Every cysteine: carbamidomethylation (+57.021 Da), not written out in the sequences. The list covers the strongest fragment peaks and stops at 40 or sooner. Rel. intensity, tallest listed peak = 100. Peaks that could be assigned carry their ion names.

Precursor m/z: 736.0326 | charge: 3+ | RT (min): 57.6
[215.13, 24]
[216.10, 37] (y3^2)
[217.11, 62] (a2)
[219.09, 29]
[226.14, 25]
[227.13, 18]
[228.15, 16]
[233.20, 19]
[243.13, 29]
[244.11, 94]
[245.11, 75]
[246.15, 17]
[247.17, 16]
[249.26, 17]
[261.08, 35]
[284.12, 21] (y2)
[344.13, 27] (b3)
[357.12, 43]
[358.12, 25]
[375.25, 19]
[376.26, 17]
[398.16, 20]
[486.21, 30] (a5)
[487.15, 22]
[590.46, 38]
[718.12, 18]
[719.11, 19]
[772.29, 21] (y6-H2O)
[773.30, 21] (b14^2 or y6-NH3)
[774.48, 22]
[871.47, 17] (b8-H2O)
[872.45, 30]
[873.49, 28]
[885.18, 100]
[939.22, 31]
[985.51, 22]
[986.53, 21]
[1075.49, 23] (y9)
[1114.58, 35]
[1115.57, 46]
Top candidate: MLVLGDM(+15.99)LELGDLEETFHK - leaning, 70%; alternatively M(+15.99)LVLGDMLELGDLEETFHK - doubtful, 15%
The fragments leave the site open.
Organism: Bacillus subtilis | Precursor neutral mass: 2205.076 Da

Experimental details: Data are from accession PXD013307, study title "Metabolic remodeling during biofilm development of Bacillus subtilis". The sample is from Bacillus subtilis subsp. subtilis NCIB 3610 = ATCC 6051 = DSM 10. Protease: trypsin. Fragmented using HCD. Fragment masses are of low resolution, good to about 0.5 m/z.